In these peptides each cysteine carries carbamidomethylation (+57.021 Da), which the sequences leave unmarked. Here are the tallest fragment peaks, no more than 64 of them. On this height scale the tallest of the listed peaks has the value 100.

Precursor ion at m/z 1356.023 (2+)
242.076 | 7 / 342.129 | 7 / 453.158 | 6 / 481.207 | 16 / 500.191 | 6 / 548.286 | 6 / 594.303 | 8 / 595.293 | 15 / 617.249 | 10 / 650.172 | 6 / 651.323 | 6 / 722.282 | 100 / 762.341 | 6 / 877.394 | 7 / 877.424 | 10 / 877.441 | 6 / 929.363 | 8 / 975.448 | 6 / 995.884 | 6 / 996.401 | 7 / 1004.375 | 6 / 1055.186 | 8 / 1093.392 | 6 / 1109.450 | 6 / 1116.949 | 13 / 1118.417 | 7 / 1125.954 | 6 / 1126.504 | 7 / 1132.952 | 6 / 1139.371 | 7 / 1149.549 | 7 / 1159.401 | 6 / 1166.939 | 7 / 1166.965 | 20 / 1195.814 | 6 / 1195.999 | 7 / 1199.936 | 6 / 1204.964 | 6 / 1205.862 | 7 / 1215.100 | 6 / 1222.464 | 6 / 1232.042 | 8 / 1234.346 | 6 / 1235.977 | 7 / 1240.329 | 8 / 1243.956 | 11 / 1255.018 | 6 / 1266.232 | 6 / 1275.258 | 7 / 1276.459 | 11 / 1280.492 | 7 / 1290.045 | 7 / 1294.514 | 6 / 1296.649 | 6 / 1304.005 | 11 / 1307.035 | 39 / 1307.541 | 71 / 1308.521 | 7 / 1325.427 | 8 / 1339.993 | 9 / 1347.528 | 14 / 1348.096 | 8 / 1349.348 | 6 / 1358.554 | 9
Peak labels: 722.282 y7 | 481.207 b5 | 594.303 b6 +L | 651.323 b7 +G | 877.424 b9 +PE | 1116.949 b21-H3PO4 2+ | 1243.956 b23-H2O 2+ | 1294.514 b24-H2O 2+ | 1307.035 prec-H3PO4 2+ | 1347.528 prec-NH3 2+ | 342.129 int. PED | 1307.541 prec-H3PO4 2+ M+1
Suggested sequence: GTQGHLGPEKEEEES[Phospho]DGEPEDSSTS (0.85)
Formula: C104H160N29O54P; Calculated mass: 2710.0403 Da; Explained intensity: 44%; Bonds covered: 5 of 24; Source protein: DIS3-like exonuclease 2 (DIS3L2, Q8IYB7); Location: 861-885; Organism: Homo sapiens; Residues whose order the peaks leave open: G1-H5, P8-E9, K10-E18, P19-S25

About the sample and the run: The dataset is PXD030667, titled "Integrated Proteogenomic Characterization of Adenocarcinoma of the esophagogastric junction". Organism of origin: Homo sapiens. Protein cleavage by trypsin. Mass spectrometer: autoflex.